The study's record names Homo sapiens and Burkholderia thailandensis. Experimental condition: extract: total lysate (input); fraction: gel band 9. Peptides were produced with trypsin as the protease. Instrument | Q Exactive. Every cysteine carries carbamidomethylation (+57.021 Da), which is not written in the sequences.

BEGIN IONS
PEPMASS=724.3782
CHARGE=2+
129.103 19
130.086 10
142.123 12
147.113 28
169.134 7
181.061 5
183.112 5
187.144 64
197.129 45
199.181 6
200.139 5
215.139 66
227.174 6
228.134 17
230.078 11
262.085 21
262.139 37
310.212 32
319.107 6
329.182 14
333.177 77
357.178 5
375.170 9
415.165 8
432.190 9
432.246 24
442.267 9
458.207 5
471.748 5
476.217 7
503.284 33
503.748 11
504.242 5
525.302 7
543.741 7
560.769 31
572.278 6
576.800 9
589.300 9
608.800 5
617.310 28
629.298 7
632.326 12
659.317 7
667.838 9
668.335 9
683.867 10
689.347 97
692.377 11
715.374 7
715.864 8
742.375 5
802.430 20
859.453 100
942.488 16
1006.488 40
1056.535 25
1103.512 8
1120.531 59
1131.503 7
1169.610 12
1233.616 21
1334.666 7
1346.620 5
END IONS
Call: ITLNM[Oxidation]GLGEAVADK
Reliability: 99%
Intensity explained: 91%; Bond coverage: 13 of 13; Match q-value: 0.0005; Neutral mass: 1446.742 Da
What each peak is:
129.103: y1-H2O
130.086: y1-NH3
147.113: y1
187.144: a2
197.129: b2-H2O
200.139: internal-LN-CO
215.139: b2
228.134: internal-LN
262.085: internal-NM[Oxidation]
262.139: y2
310.212: b3-H2O
319.107: internal-NM[Oxidation]G
329.182: internal-TLN
333.177: y3
357.178: internal-GLGE
375.170: internal-LNM[Oxidation]
432.190: internal-LNM[Oxidation]G
432.246: y4
442.267: b4
471.748: y10-CH4SO²⁺
476.217: internal-TLNM[Oxidation]
503.284: y5
503.748: y10²⁺
525.302: b5-CH4SO
560.769: y11²⁺
572.278: b5-NH3
589.300: b5
608.800: y12-NH3²⁺
617.310: y12²⁺
629.298: b6-NH3
632.326: y6
659.317: y13-NH3²⁺
667.838: y13²⁺
668.335: y13²⁺ iso1
689.347: y7
692.377: precursor-CH4SO²⁺
715.374: precursor-H2O²⁺
715.864: precursor-NH3²⁺
742.375: b7-NH3
802.430: y8
859.453: y9
942.488: y10-CH4SO
1006.488: y10
1056.535: y11-CH4SO
1103.512: y11-NH3
1120.531: y11
1169.610: y12-CH4SO
1233.616: y12
1334.666: y13